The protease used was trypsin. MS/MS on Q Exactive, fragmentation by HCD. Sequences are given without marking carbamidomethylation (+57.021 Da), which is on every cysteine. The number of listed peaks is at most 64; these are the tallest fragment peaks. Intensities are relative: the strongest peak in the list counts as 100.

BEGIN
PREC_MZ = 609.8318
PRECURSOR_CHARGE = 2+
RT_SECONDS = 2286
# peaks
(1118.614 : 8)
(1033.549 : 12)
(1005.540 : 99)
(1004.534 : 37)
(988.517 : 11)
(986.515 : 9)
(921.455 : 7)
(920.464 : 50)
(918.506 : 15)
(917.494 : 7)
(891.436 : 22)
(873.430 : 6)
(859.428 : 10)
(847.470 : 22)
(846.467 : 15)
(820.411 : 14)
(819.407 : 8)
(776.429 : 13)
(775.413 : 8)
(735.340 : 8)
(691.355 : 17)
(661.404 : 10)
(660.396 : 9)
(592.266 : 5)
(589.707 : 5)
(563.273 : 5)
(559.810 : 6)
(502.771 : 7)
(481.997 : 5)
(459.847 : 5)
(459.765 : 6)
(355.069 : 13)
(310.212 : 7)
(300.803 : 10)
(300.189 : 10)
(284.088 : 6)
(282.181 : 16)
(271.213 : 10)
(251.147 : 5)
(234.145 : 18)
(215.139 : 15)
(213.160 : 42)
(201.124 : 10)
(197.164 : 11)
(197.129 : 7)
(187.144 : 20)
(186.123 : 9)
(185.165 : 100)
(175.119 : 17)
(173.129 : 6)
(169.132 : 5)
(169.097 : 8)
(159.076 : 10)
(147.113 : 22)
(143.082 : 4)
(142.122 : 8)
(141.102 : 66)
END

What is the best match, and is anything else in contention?
LTIAEKEAESK
ID confidence: 99%
Not ruled out: -

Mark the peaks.
147.113 is y1, 234.145 is y2, 563.273 is y5, 691.355 is y6, 820.411 is y7, 891.436 is y8, 1004.534 is y9, 502.771 is y9(2+), 215.139 is b2, 873.430 is y8-H2O, 986.515 is y9-H2O, 197.129 is b2-H2O, 310.212 is b3-H2O, 187.144 is a2

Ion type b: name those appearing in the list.
b2.